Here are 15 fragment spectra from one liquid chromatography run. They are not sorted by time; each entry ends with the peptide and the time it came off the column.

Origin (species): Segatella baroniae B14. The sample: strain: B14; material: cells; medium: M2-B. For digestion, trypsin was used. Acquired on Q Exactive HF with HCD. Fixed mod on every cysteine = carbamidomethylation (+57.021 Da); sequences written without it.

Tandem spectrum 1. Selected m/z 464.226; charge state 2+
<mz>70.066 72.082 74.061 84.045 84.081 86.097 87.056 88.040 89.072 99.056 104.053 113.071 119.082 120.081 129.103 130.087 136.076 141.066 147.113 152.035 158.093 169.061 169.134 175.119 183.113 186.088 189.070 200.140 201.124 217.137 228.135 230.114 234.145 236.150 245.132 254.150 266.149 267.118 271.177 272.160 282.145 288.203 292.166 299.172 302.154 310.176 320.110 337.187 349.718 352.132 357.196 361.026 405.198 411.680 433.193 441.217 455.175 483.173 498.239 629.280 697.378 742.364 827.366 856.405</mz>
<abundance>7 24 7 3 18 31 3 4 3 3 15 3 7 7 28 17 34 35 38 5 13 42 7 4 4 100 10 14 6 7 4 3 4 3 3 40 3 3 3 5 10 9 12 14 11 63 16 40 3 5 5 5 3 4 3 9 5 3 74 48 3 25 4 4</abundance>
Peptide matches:
#1 ANLMGMYK - 99%
Labelled peaks: K-NH3 immonium = 84.081, L/I immonium = 86.097, N immonium = 87.056, M immonium = 104.053, y1-H2O = 129.103, y1-NH3 = 130.087, Y immonium = 136.076, y1 = 147.113, a2 = 158.093, b2-NH3 = 169.061, b2 = 186.088, int MG = 189.070, int NL-CO = 200.140, int LM-CO = 217.137, int NL = 228.135, int LM = 245.132, a3 = 271.177, b3-NH3 = 282.145, y2-H2O = 292.166, b3 = 299.172, int LMG = 302.154, y2 = 310.176, int MGM = 320.110, int GMY = 352.132, int LMGM = 433.193, y3 = 441.217, int MGMY = 483.173, y4 = 498.239, y5 = 629.280, y6 = 742.364, y7 = 856.405
Retention time: 51.9 min

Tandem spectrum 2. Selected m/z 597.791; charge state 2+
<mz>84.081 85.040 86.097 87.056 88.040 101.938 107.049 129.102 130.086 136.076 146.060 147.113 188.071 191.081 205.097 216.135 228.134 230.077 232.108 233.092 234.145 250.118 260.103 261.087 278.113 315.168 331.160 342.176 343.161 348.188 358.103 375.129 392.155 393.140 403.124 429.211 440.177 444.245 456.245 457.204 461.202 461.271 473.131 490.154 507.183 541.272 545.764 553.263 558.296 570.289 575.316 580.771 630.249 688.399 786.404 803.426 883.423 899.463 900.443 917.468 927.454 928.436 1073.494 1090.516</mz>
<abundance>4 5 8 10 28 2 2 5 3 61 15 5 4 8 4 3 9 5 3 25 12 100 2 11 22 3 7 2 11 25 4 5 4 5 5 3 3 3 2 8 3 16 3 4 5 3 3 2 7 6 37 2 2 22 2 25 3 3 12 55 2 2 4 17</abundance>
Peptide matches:
#1 NYNDINLNSK - 99%
Labelled peaks: K-NH3 immonium = 84.081, L/I immonium = 86.097, a1 = 87.056, D immonium = 88.040, y1-H2O = 129.102, y1-NH3 = 130.086, Y immonium = 136.076, y1 = 147.113, y2-H2O = 216.135, int IN = 228.134, int ND = 230.077, y2 = 234.145, a2 = 250.118, b2-H2O = 260.103, b2-NH3 = 261.087, b2 = 278.113, int LNS = 315.168, y3-NH3 = 331.160, int NLN = 342.176, int NDI = 343.161, y3 = 348.188, b3-NH3 = 375.129, b3 = 392.155, int YND = 393.140, int NLNS = 429.211, y4-NH3 = 444.245, int DINL = 456.245, int NDIN = 457.204, y4 = 461.271, b4-NH3 = 490.154, b4 = 507.183, y5 = 575.316, y6 = 688.399, y7-NH3 = 786.404, y7 = 803.426, y8-H2O = 899.463, y8-NH3 = 900.443, y8 = 917.468
Retention time: 43.1 min

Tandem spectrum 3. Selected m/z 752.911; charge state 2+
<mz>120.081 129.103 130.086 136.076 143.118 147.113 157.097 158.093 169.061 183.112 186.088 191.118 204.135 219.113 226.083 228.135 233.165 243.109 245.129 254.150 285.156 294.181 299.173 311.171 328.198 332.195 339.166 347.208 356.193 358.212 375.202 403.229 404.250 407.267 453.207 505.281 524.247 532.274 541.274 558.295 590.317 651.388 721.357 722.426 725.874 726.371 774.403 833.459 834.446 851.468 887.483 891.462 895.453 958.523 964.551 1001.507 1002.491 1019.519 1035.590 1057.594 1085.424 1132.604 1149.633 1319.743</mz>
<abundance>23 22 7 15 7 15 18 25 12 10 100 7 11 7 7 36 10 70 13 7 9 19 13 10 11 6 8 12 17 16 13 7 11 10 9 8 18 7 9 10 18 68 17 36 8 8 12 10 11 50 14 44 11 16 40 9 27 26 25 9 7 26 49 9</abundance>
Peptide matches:
#1 NAGINAIEAPFIFK - 99%
Labelled peaks: F immonium = 120.081, y1-H2O = 129.103, y1-NH3 = 130.086, y1 = 147.113, a2 = 158.093, b2-NH3 = 169.061, b2 = 186.088, b3-NH3 = 226.083, b3 = 243.109, int PF = 245.129, int GIN = 285.156, y2 = 294.181, int INA = 299.173, a4 = 328.198, b4-NH3 = 339.166, b4 = 356.193, int PFI = 358.212, y3 = 407.267, b5-NH3 = 453.207, int PFIF = 505.281, b6-NH3 = 524.247, b6 = 541.274, y5 = 651.388, y6 = 722.426, y7-H2O = 833.459, y7-NH3 = 834.446, y7 = 851.468, y8 = 964.551, y9 = 1035.590, y10-NH3 = 1132.604, y10 = 1149.633, y12 = 1319.743
Further peaks fit a co-eluting peptide: GVAFIQGLMGESIGK, 2+, precursor 753.90. Ions: b2 = 157.097, y2 = 204.135, b3 = 228.135, b4 = 375.202, y4 = 404.250, y6 = 590.317, y7 = 721.357, y9 = 891.462, y10 = 1019.519
Retention time: 78.3 min

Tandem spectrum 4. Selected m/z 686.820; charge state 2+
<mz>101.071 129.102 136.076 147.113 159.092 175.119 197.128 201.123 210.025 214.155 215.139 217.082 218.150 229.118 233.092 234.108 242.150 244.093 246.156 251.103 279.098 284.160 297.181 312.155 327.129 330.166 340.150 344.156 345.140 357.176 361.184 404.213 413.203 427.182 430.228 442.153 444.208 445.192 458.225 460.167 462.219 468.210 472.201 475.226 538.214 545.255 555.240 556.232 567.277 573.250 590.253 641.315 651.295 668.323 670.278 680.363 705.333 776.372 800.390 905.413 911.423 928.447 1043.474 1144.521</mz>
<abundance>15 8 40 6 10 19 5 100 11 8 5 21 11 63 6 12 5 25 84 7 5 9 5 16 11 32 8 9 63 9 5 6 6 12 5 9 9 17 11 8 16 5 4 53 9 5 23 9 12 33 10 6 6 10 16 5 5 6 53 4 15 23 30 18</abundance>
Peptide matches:
#1 DLTDQIPDNDAR - 99%
Labelled peaks: Q immonium = 101.071, y1 = 175.119, int LT-H2O = 197.128, a2 = 201.123, int QI-CO = 214.155, int LT = 215.139, int TD = 217.082, b2 = 229.118, int QI = 242.150, int DQ = 244.093, y2 = 246.156, b3-H2O = 312.155, int PDN = 327.129, b3 = 330.166, y6++ = 344.156, int TDQ = 345.140, int DQI = 357.176, y3 = 361.184, b4-H2O = 427.182, int PDND = 442.153, b4 = 445.192, int LTDQ = 458.225, y4 = 475.226, a5 = 545.255, b5-H2O = 555.240, b5 = 573.250, y5 = 590.253, b6-H2O = 668.323, y6-NH3 = 670.278, y7 = 800.390, y8-NH3 = 911.423, y8 = 928.447, y9 = 1043.474, y10 = 1144.521
Retention time: 48.3 min

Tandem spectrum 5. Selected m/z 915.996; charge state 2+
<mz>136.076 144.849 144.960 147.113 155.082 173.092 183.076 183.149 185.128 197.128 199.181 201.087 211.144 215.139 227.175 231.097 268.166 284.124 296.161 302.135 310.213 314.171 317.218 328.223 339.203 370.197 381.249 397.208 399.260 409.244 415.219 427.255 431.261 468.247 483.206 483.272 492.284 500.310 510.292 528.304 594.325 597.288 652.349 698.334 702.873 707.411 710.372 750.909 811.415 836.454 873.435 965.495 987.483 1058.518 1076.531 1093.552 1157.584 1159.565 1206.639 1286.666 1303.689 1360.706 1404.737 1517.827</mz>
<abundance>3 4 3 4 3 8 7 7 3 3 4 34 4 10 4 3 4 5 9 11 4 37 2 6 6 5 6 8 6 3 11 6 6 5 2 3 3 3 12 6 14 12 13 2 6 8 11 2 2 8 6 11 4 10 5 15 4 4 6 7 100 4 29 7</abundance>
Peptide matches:
#1 EALLTPIQEEIYNAVK - 99%
Labelled peaks: Y immonium = 136.076, y1 = 147.113, a2 = 173.092, b2-H2O = 183.076, int PI-CO = 183.149, int AL = 185.128, int LT-H2O = 197.128, int LL-CO = 199.181, b2 = 201.087, int PI = 211.144, int LT = 215.139, int LL = 227.175, b3-H2O = 296.161, int LLT-H2O = 310.213, b3 = 314.171, y3 = 317.218, int LLT = 328.223, int PIQ = 339.203, a4 = 399.260, b4-H2O = 409.244, b4 = 427.255, y4 = 431.261, int PIQE = 468.247, a5 = 500.310, b5-H2O = 510.292, b5 = 528.304, y5 = 594.325, int PIQEE = 597.288, y11++ = 652.349, y12++ = 702.873, y6 = 707.411, int PIQEEI = 710.372, y7 = 836.454, y8 = 965.495, y9-NH3 = 1076.531, y9 = 1093.552, y10 = 1206.639, y11-NH3 = 1286.666, y11 = 1303.689, y12 = 1404.737, y13 = 1517.827
Retention time: 83.6 min

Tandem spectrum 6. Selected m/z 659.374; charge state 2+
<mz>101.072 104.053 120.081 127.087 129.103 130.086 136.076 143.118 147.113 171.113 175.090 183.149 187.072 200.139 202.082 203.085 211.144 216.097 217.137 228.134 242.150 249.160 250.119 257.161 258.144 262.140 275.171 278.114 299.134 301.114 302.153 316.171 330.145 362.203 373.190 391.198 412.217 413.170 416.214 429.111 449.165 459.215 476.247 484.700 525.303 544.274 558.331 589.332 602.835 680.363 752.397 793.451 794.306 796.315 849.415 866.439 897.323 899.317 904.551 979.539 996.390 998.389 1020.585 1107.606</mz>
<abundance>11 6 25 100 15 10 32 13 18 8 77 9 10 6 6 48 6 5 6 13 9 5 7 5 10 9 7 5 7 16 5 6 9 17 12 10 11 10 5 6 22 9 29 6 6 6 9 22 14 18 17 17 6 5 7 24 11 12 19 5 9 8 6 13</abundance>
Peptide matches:
#1 LPSNLIGTFIDK - 99%
Labelled peaks: F immonium = 120.081, y1-H2O = 129.103, y1-NH3 = 130.086, y1 = 147.113, a2 = 183.149, b2 = 211.144, y2 = 262.140, b4 = 412.217, b5 = 525.303, y11++ = 602.835, y6 = 680.363, y7 = 793.451, y9 = 1020.585, y10 = 1107.606
Retention time: 75.5 min

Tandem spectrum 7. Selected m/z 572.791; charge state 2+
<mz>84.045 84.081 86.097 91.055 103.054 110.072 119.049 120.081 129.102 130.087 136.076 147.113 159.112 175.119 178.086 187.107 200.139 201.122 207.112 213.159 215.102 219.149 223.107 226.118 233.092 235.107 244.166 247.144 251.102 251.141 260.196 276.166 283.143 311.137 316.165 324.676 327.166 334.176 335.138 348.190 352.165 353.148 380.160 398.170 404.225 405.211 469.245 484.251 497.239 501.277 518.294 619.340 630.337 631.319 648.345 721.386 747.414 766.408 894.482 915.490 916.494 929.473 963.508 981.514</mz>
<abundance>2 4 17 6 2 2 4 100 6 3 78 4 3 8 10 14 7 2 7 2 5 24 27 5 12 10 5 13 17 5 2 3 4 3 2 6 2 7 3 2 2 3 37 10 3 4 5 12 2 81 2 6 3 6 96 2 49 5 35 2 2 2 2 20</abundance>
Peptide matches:
#1 YSFVFPQTR - 99%
Labelled peaks: Q-NH3 immonium = 84.045, F immonium = 120.081, Y immonium = 136.076, y1 = 175.119, int SF-CO = 207.112, int FV-CO = 219.149, a2 = 223.107, int PQ = 226.118, b2-H2O = 233.092, int SF = 235.107, int FV = 247.144, b2 = 251.102, y4++ = 251.141, y2 = 276.166, y5-NH3++ = 316.165, y5++ = 324.676, int PQT = 327.166, int SFV = 334.176, b3-H2O = 380.160, b3 = 398.170, y3 = 404.225, a4 = 469.245, y4-NH3 = 484.251, b4 = 497.239, y4 = 501.277, y5-H2O = 630.337, y5-NH3 = 631.319, y5 = 648.345, y6 = 747.414, y7 = 894.482, y8-H2O = 963.508, y8 = 981.514
Retention time: 63.3 min

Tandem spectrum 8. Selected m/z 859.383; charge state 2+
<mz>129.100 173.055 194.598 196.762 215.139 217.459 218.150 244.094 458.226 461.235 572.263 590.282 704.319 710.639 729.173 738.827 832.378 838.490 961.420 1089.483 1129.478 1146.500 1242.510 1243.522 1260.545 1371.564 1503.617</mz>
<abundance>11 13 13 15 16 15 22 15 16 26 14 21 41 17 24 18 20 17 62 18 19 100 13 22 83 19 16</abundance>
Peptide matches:
#1 LTDGANGQEQNENEAK - 99%
Labelled peaks: y1-H2O = 129.100, int DG = 173.055, b2 = 215.139, y2 = 218.150, int NE = 244.094, b5 = 458.226, y4 = 461.235, b6 = 572.263, y5 = 590.282, y6 = 704.319, y7 = 832.378, y8 = 961.420, y9 = 1089.483, y10-NH3 = 1129.478, y10 = 1146.500, y11-NH3 = 1243.522, y11 = 1260.545, b13 = 1371.564, y14 = 1503.617
Retention time: 24.8 min

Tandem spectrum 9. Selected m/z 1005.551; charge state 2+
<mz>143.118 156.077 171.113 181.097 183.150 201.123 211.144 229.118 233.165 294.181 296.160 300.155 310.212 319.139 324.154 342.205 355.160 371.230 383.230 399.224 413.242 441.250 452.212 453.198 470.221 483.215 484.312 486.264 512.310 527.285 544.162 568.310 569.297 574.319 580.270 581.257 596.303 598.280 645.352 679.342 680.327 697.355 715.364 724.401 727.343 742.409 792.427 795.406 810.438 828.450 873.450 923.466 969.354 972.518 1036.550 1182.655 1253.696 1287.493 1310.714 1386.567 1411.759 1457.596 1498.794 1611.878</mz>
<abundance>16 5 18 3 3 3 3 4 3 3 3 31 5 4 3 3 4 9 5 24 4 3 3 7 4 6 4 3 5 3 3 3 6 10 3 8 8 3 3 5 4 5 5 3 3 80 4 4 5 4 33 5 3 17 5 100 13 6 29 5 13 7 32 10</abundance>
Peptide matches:
#1 GLEVISTGAPIVMPAGEQIK - 99%
Labelled peaks: a2 = 143.118, b2 = 171.113, int PI-CO = 183.150, int IS = 201.123, int PI = 211.144, int EV = 229.118, b3 = 300.155, int PIV = 310.212, int LEV = 342.205, int PAGE = 355.160, y3-NH3 = 371.230, b4 = 399.224, int PIVM = 441.250, a5 = 484.312, b5 = 512.310, y5 = 574.319, int PAGEQI = 596.303, y6 = 645.352, y7-H2O = 724.401, y7 = 742.409, b9-H2O = 810.438, b9 = 828.450, y8 = 873.450, y9 = 972.518, y11 = 1182.655, y12 = 1253.696, y13 = 1310.714, y14 = 1411.759, y15 = 1498.794, y16 = 1611.878
Retention time: 71.6 min

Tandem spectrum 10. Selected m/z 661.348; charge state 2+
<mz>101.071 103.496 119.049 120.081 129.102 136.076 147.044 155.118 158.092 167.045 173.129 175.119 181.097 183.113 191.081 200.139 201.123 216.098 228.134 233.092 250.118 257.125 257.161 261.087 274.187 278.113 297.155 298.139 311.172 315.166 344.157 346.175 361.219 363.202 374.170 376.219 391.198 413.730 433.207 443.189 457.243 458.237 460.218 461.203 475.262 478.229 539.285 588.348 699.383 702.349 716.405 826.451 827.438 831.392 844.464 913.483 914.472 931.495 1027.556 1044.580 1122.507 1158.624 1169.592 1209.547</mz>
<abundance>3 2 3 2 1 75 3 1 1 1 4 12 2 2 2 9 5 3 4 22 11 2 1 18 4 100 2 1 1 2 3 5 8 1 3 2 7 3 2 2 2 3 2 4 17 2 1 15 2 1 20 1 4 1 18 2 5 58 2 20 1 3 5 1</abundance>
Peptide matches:
#1 YNISQQINSVR - 99%
Labelled peaks: Q immonium = 101.071, Y immonium = 136.076, y1-NH3 = 158.092, int IS-CO = 173.129, y1 = 175.119, int IS-H2O = 183.113, int NI-CO = 200.139, int IS = 201.123, int SQ = 216.098, int NI = 228.134, a2 = 250.118, int QQ = 257.125, y2-NH3 = 257.161, b2-NH3 = 261.087, y2 = 274.187, b2 = 278.113, int NIS-H2O = 297.155, int NIS = 315.166, int SQQ = 344.157, y3 = 361.219, a3 = 363.202, b3-NH3 = 374.170, b3 = 391.198, y7-H2O++ = 413.730, int ISQQ = 457.243, y4-NH3 = 458.237, b4-H2O = 460.218, b4-NH3 = 461.203, y4 = 475.262, b4 = 478.229, y5 = 588.348, y6-NH3 = 699.383, y6 = 716.405, y7-H2O = 826.451, y7-NH3 = 827.438, y7 = 844.464, y8-H2O = 913.483, y8-NH3 = 914.472, y8 = 931.495, y9-NH3 = 1027.556, y9 = 1044.580, y10 = 1158.624
Retention time: 52.3 min

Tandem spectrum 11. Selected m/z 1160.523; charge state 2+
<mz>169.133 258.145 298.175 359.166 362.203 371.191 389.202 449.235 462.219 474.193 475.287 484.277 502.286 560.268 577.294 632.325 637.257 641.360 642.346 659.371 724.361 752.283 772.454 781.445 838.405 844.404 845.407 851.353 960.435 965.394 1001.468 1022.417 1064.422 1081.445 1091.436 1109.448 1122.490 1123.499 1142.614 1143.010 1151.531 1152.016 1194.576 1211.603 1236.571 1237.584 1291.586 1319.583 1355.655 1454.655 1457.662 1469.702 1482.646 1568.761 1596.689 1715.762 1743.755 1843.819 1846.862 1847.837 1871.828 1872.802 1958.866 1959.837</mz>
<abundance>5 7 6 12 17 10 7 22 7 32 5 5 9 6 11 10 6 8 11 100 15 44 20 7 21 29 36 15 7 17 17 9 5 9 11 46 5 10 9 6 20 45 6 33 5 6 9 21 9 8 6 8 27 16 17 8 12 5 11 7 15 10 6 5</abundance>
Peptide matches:
#1 RSDDYDVNGSPLYNFQSSQK - 99%
Labelled peaks: y2-NH3 = 258.145, int SPL = 298.175, b3 = 359.166, y3 = 362.203, y4 = 449.235, b4 = 474.193, y5-NH3 = 560.268, y5 = 577.294, b5 = 637.257, y6 = 724.361, b6 = 752.283, y7 = 838.405, b7 = 851.353, b8 = 965.394, y8 = 1001.468, b9 = 1022.417, a10 = 1081.445, b10-H2O = 1091.436, b10 = 1109.448, precursor-H2O++ = 1151.531, precursor-NH3++ = 1152.016, y10-NH3 = 1194.576, y10 = 1211.603, a12 = 1291.586, b12 = 1319.583, y12 = 1355.655, a13 = 1454.655, y13 = 1469.702, b13 = 1482.646, y14 = 1568.761, b14 = 1596.689, a15 = 1715.762, b15 = 1743.755, a16 = 1843.819, y16 = 1846.862, b16 = 1871.828
Retention time: 56.9 min

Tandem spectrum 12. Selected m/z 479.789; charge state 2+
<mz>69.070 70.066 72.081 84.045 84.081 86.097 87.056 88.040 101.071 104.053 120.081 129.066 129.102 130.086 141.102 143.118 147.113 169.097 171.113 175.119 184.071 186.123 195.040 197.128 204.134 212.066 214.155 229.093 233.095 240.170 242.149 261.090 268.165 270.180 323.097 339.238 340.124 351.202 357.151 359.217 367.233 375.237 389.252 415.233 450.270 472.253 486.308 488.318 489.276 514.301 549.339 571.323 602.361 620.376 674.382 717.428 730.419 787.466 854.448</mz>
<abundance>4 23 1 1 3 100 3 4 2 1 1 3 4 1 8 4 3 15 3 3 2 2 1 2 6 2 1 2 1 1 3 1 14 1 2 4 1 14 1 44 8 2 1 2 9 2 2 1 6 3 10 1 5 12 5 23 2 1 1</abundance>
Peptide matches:
#1 AGIPAVVFGK - 99%
Labelled peaks: P immonium = 70.066, V immonium = 72.081, K-NH3 immonium = 84.081, L/I immonium = 86.097, a2 = 101.071, F immonium = 120.081, b2 = 129.066, y1-H2O = 129.102, y1-NH3 = 130.086, int PA-CO = 141.102, int GI-CO = 143.118, y1 = 147.113, int PA = 169.097, int GI = 171.113, y2-H2O = 186.123, y2 = 204.134, a3 = 214.155, b3 = 242.149, int GIP = 268.165, int AVV = 270.180, y3 = 351.202, y7++ = 359.217, int PAVV = 367.233, y4 = 450.270, int PAVVF = 514.301, y5 = 549.339, int PAVVFG = 571.323, y6 = 620.376, y7 = 717.428
Retention time: 62.3 min

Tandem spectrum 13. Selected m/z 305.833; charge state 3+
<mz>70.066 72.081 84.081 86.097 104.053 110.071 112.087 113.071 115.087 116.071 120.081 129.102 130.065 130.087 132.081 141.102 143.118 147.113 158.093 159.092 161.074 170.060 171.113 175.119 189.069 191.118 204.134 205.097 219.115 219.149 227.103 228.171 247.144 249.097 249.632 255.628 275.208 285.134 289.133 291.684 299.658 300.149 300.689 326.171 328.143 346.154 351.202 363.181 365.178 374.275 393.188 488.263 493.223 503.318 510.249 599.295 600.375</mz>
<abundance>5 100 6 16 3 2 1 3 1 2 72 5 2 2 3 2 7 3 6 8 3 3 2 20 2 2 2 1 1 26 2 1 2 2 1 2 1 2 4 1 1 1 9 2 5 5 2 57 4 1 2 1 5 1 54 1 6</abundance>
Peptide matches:
#1 LWQHFGK - 95%
Labelled peaks: K-NH3 immonium = 84.081, L/I immonium = 86.097, H immonium = 110.071, F immonium = 120.081, y1-H2O = 129.102, y1-NH3 = 130.087, y1 = 147.113, W immonium = 159.092, y2 = 204.134, y5-NH3++ = 300.149, y3 = 351.202, y6-NH3++ = 393.188, y4 = 488.263, y5-NH3 = 599.295
Retention time: 43.6 min

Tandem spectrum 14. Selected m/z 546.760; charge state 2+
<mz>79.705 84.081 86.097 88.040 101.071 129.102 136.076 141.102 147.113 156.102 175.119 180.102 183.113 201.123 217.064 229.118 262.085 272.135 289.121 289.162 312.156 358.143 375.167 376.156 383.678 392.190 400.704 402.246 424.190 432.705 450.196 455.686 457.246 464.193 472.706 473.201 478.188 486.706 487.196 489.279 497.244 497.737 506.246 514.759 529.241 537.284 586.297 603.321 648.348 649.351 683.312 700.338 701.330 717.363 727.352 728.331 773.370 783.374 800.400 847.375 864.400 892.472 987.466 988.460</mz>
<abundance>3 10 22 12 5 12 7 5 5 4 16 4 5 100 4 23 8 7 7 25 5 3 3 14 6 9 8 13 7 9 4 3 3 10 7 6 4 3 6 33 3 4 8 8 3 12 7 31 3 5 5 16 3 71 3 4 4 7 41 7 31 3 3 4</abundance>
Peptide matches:
#1 DIM(ox)NNSINR - 99%
Labelled peaks: L/I immonium = 86.097, a1 = 88.040, y1 = 175.119, a2 = 201.123, b2 = 229.118, int M(ox)N = 262.085, y2-NH3 = 272.135, y2 = 289.162, b3-CH4SO = 312.156, b3-H2O = 358.143, int IM(ox)N = 375.167, b3 = 376.156, y7-CH4SO++ = 400.704, y3 = 402.246, y7-NH3++ = 424.190, y7++ = 432.705, y4 = 489.279, precursor-CH4SO++ = 514.759, y5-NH3 = 586.297, y5 = 603.321, y6-NH3 = 700.338, y6 = 717.363, y7-CH4SO = 800.400, y7-NH3 = 847.375, y7 = 864.400
Retention time: 30.1 min

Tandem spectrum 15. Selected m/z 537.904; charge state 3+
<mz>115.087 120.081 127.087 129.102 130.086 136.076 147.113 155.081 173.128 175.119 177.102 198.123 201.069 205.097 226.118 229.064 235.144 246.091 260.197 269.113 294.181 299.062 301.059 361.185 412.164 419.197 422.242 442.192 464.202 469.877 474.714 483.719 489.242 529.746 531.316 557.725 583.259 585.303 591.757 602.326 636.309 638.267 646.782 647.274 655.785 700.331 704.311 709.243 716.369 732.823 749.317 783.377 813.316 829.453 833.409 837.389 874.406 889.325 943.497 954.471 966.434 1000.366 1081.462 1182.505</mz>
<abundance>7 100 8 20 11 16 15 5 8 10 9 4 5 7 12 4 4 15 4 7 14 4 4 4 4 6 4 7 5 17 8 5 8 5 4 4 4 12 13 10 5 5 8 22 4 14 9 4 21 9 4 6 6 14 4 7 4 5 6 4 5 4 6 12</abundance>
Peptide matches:
#1 FGPQTDEHDYQFK - 99%
Labelled peaks: F immonium = 120.081, int GP-CO = 127.087, y1-H2O = 129.102, y1-NH3 = 130.086, Y immonium = 136.076, y1 = 147.113, int GP = 155.081, a2 = 177.102, int PQ-CO = 198.123, b2 = 205.097, int PQ = 226.118, y2 = 294.181, y6++ = 419.197, y3 = 422.242, int PQTD = 442.192, y11+++ = 469.877, y7-H2O++ = 474.714, y7++ = 483.719, y4 = 585.303, y9++ = 591.757, y10-H2O++ = 646.782, y10-NH3++ = 647.274, y10++ = 655.785, y5 = 700.331, y11++ = 704.311, y12++ = 732.823, y6 = 837.389, y7 = 966.434, y8 = 1081.462, y9 = 1182.505
Further peaks fit a co-eluting peptide: MNINLQADR, 2+, precursor 537.77. Ions: y1 = 175.119, b2 = 246.091, y3 = 361.185, y4 = 489.242, y5 = 602.326, y6 = 716.369, y7 = 829.453, y8 = 943.497
Retention time: 48.7 min